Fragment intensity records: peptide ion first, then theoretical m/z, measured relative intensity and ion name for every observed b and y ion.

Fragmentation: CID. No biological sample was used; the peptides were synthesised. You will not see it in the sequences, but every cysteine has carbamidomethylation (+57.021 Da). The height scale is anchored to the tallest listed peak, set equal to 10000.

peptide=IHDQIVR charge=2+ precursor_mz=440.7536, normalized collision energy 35
175.119; I=547 "y1"
251.150; I=4421 "b2"
258.169; I=10 "y4 2+"
274.187; I=256 "y2"
304.164; I=141 "b5 2+"
315.682; I=9 "y5 2+"
366.177; I=639 "b3"
384.212; I=10000 "y6 2+"
387.271; I=289 "y3"
494.236; I=119 "b4"
515.330; I=1058 "y4"
607.320; I=243 "b5"
630.357; I=9521 "y5"
706.388; I=408 "b6"
767.416; I=172 "y6"

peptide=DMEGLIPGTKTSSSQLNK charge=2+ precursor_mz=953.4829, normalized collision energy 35
374.240; I=42 "y3"
376.117; I=62 "b3"
433.139; I=319 "b4"
502.298; I=199 "y4"
546.223; I=1578 "b5"
547.296; I=332 "y10 2+"
572.289; I=43 "b11 2+"
575.807; I=46 "y11 2+"
589.330; I=92 "y5"
615.805; I=109 "b12 2+"
624.333; I=865 "y12 2+"
659.307; I=854 "b6"
659.321; I=854 "b13 2+"
676.362; I=122 "y6"
680.875; I=653 "y13 2+"
702.837; I=44 "b14 2+"
737.417; I=118 "y14 2+"
756.360; I=57 "b7"
763.394; I=206 "y7"
765.928; I=888 "y15 2+"
766.867; I=148 "b15 2+"
813.381; I=18 "b8"
823.409; I=224 "b16 2+"
830.449; I=289 "y16 2+"
864.442; I=368 "y8"
880.430; I=170 "b17 2+"
895.969; I=1583 "y17 2+"
914.429; I=181 "b9"
992.537; I=200 "y9"
1042.524; I=55 "b10"
1093.585; I=129 "y10"
1143.571; I=73 "b11"
1150.606; I=262 "y11"
1230.604; I=846 "b12"
1247.659; I=10000 "y12"
1317.635; I=50 "b13"
1360.743; I=576 "y13"
1404.667; I=37 "b14"
1473.827; I=43 "y14"
1530.849; I=58 "y15"
1532.726; I=101 "b15"
1645.810; I=98 "b16"
1659.891; I=5 "y16"
1759.853; I=85 "b17"

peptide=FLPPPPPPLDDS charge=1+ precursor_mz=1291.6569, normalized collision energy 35
455.265; I=6 "b4"
546.241; I=49 "y5"
552.318; I=25 "b5"
643.293; I=512 "y6"
649.371; I=20 "b6"
740.346; I=384 "y7"
746.424; I=7 "b7"
837.399; I=4629 "y8"
843.476; I=3 "b8"
934.452; I=451 "y9"
956.560; I=18 "b9"
1031.504; I=10000 "y10"
1071.587; I=11 "b10"
1144.589; I=10 "y11"
1186.614; I=43 "b11"

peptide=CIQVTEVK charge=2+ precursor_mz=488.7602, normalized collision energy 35
147.113; I=259 "y1"
238.639; I=5 "y4 2+"
246.181; I=8008 "y2"
274.122; I=2708 "b2"
288.174; I=16 "y5 2+"
352.203; I=130 "y6 2+"
375.224; I=634 "y3"
402.181; I=2012 "b3"
476.271; I=2900 "y4"
501.249; I=747 "b4"
575.340; I=3535 "y5"
602.297; I=310 "b5"
703.398; I=10000 "y6"
731.339; I=781 "b6"
816.483; I=204 "y7"
830.408; I=674 "b7"

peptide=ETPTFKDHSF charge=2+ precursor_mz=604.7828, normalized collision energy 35
231.098; I=159 "b2"
253.118; I=516 "y2"
317.153; I=4 "y5 2+"
328.150; I=43 "b3"
390.177; I=178 "y3"
410.198; I=12 "b7 2+"
429.198; I=47 "b4"
441.211; I=84 "y7 2+"
478.727; I=326 "b8 2+"
489.738; I=10000 "y8 2+"
505.204; I=228 "y4"
522.243; I=1332 "b9 2+"
540.261; I=1217 "y9 2+"
576.266; I=75 "b5"
633.299; I=482 "y5"
704.361; I=17 "b6"
780.367; I=429 "y6"
819.388; I=81 "b7"
881.415; I=189 "y7"
956.447; I=275 "b8"
978.468; I=1100 "y8"
1043.479; I=19 "b9"
1079.516; I=3 "y9"

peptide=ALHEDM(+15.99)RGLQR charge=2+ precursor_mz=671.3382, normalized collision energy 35
283.632; I=11 "b5 2+"
303.178; I=169 "y2"
315.196; I=24 "y5 2+"
322.187; I=1202 "b3"
357.150; I=1278 "b6 2+"
388.713; I=1221 "y6 2+"
416.262; I=273 "y3"
435.200; I=38 "b7 2+"
446.227; I=401 "y7 2+"
451.230; I=1143 "b4"
473.283; I=1487 "y4"
510.748; I=388 "y8 2+"
520.253; I=134 "b9 2+"
566.257; I=10000 "b5"
579.278; I=895 "y9 2+"
584.282; I=697 "b10 2+"
629.384; I=517 "y5"
635.820; I=305 "y10 2+"
713.292; I=1241 "b6"
776.420; I=8579 "y6"
869.393; I=458 "b7"
891.447; I=743 "y7"
926.415; I=149 "b8"
1020.489; I=73 "y8"
1039.499; I=314 "b9"
1157.548; I=25 "y9"
1167.557; I=1282 "b10"

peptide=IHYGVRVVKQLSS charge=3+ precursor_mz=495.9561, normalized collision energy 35
193.082; I=192 "y2"
236.121; I=42 "b4 2+"
251.150; I=2449 "b2"
306.166; I=69 "y3"
331.198; I=235 "y6 2+"
363.706; I=141 "b6 2+"
380.732; I=110 "y7 2+"
413.240; I=86 "b7 2+"
414.214; I=1093 "b3"
434.225; I=726 "y4"
458.782; I=10000 "y8 2+"
462.774; I=335 "b8 2+"
471.235; I=230 "b4"
508.317; I=180 "y9 2+"
526.822; I=157 "b9 2+"
536.827; I=2128 "y10 2+"
562.320; I=181 "y5"
570.303; I=129 "b5"
590.851; I=695 "b10 2+"
618.359; I=8936 "y11 2+"
647.393; I=556 "b11 2+"
661.388; I=376 "y6"
686.888; I=1869 "y12 2+"
690.909; I=288 "b12 2+"
726.405; I=26 "b6"
760.456; I=82 "y7"
825.473; I=11 "b7"
916.557; I=11 "y8"
924.541; I=79 "b8"
1015.626; I=7 "y9"
1052.636; I=22 "b9"
1072.647; I=6 "y10"
1235.711; I=3 "y11"

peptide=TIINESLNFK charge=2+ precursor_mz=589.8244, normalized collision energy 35
215.139; I=2108 "b2"
294.181; I=579 "y2"
304.674; I=1 "y5 2+"
328.223; I=758 "b3"
369.195; I=39 "y6 2+"
408.224; I=1019 "y3"
426.217; I=68 "y7 2+"
442.266; I=363 "b4"
482.759; I=3264 "y8 2+"
521.308; I=497 "y4"
539.301; I=203 "y9 2+"
571.309; I=981 "b5"
608.340; I=1781 "y5"
658.341; I=187 "b6"
737.383; I=1215 "y6"
771.425; I=216 "b7"
851.426; I=4326 "y7"
885.468; I=412 "b8"
964.510; I=10000 "y8"
1032.536; I=214 "b9"
1077.594; I=24 "y9"

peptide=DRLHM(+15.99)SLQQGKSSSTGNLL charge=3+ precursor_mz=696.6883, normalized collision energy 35
245.186; I=284 "y2"
272.135; I=51 "b2"
335.160; I=246 "b5 2+"
359.229; I=44 "y3"
378.677; I=278 "b6 2+"
385.219; I=34 "b3"
416.250; I=131 "y4"
435.219; I=826 "b7 2+"
453.748; I=143 "y9 2+"
482.259; I=73 "y10 2+"
499.248; I=1901 "b8 2+"
517.298; I=136 "y5"
522.278; I=583 "b4"
546.288; I=169 "y11 2+"
563.277; I=2476 "b9 2+"
591.788; I=556 "b10 2+"
655.835; I=593 "b11 2+"
669.314; I=1144 "b5"
691.362; I=51 "y7"
742.867; I=586 "b13 2+"
756.346; I=254 "b6"
778.394; I=479 "y8"
783.893; I=127 "y15 2+"
786.383; I=906 "b14 2+"
836.907; I=1138 "b15 2+"
852.423; I=322 "y16 2+"
865.418; I=917 "b16 2+"
869.430; I=386 "b7"
906.489; I=135 "y9"
908.965; I=108 "y17 2+"
922.439; I=10000 "b17 2+"
963.511; I=604 "y10"
978.981; I=3659 "b18 2+"
997.488; I=299 "b8"
1091.569; I=253 "y11"
1125.547; I=123 "b9"
1182.568; I=21 "b10"
1219.628; I=261 "y12"
1310.663; I=6 "b11"
1332.712; I=40 "y13"
1419.744; I=27 "y14"

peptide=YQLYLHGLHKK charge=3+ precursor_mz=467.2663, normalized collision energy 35
138.108; I=5 "y2 2+"
147.113; I=199 "y1"
206.637; I=3 "y3 2+"
275.208; I=615 "y2"
292.129; I=2101 "b2"
360.219; I=177 "y6 2+"
405.213; I=243 "b3"
409.713; I=133 "b6 2+"
412.267; I=77 "y3"
416.761; I=185 "y7 2+"
438.224; I=34 "b7 2+"
494.766; I=11 "b8 2+"
498.293; I=708 "y8 2+"
525.351; I=23 "y4"
554.835; I=10000 "y9 2+"
563.296; I=99 "b9 2+"
568.277; I=33 "b4"
582.372; I=278 "y5"
618.864; I=1057 "y10 2+"
627.343; I=630 "b10 2+"
681.361; I=33 "b5"
719.431; I=69 "y6"
818.420; I=24 "b6"
832.515; I=25 "y7"
875.441; I=2 "b7"
988.525; I=5 "b8"
995.578; I=3 "y8"
1125.584; I=6 "b9"

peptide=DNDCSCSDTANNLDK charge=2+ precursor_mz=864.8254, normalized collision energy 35
262.140; I=1250 "y2"
345.104; I=1072 "b3"
375.224; I=1943 "y3"
388.201; I=52 "y7 2+"
489.230; I=3584 "y9 2+"
489.267; I=3584 "y4"
505.135; I=1782 "b4"
569.246; I=221 "y10 2+"
592.167; I=1469 "b5"
603.310; I=7476 "y5"
612.762; I=187 "y11 2+"
674.347; I=5674 "y6"
692.777; I=4302 "y12 2+"
750.290; I=6704 "y13 2+"
752.197; I=2001 "b6"
775.394; I=6899 "y7"
807.312; I=1378 "y14 2+"
839.229; I=1782 "b7"
890.421; I=5552 "y8"
954.256; I=2942 "b8"
977.453; I=10000 "y9"
1055.304; I=2947 "b9"
1126.341; I=3389 "b10"
1137.484; I=6255 "y10"
1224.516; I=9092 "y11"
1240.384; I=1925 "b11"
1354.427; I=1781 "b12"
1384.547; I=2537 "y12"
1467.511; I=2991 "b13"
1499.574; I=672 "y13"
1582.538; I=1901 "b14"